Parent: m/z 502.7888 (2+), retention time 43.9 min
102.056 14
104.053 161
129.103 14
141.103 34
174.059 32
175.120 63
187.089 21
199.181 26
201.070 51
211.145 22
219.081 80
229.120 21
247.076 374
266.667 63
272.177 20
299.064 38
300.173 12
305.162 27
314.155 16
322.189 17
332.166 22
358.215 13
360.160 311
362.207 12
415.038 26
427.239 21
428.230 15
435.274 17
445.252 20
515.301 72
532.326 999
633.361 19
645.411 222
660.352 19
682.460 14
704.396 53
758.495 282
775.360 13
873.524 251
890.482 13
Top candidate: MDLLPLFR (almost certain)
Bonds covered: 7 of 7
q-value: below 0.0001
Protein: Glycosyl transferase, group 1 family protein (DVU_1804, Q72B34)
Position in protein: 237-244
Peak annotations:
- 175.120: y1
- 322.189: y2
- 435.274: y3
- 532.326: y4
- 266.667: y4 2+
- 645.411: y5
- 758.495: y6
- 873.524: y7
- 247.076: b2
- 360.160: b3
- 305.162: y2-NH3
- 515.301: y4-NH3
- 219.081: a2
- 332.166: a3
- 211.145: internal LP
- 229.120: internal DL
- 358.215: internal PLF
- 104.053: immonium M

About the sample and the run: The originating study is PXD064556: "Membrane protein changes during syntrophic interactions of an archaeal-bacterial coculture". The study covers Nitratidesulfovibrio vulgaris str. Hildenborough and Methanococcus maripaludis S2. Sample details: material: whole cells; medium: CCMA medium, anaerobic, 37 °C; time: stationary phase. Cleavage enzyme: trypsin. Instrument and fragmentation method: Orbitrap Exploris 480, HCD.